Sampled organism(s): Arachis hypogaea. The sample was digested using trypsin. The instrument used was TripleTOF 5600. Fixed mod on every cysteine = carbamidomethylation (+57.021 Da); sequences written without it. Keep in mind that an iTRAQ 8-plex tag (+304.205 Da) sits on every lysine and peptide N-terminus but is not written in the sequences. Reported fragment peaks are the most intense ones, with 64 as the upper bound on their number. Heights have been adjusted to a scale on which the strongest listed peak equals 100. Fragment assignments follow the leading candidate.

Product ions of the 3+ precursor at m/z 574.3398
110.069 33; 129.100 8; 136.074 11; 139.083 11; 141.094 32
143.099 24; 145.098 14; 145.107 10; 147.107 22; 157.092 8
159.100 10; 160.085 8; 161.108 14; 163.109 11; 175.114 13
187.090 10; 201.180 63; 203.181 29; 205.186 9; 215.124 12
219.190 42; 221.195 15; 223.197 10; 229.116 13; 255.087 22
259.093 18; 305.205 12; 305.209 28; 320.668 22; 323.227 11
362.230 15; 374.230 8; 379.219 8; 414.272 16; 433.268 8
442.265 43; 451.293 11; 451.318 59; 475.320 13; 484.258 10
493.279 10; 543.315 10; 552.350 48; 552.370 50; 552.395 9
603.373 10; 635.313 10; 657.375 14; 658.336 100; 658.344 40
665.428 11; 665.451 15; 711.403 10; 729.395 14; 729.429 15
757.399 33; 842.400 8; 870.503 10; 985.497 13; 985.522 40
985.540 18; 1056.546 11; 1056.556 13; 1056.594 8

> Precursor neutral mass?
Multiplying (m/z − 1.00728) by 3 gives a neutral mass of 1719.998 Da.

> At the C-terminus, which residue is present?
K, lysine.

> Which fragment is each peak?
y1 +K (451.318); y2 +T (552.370); y3 +I (665.451); b1 +H (442.265); b2 +T (543.315); b3 +D (658.344); b4 +V (757.399); b5 +L (870.503); b6 +D (985.522); b7 +A (1056.556); b3-H2O(2+) (320.668); b6-H2O(2+) (484.258); a1 (414.272); immonium H (110.069); whole tag (305.209)

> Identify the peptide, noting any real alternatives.
HTDVLDAITK
Conf.: 0.99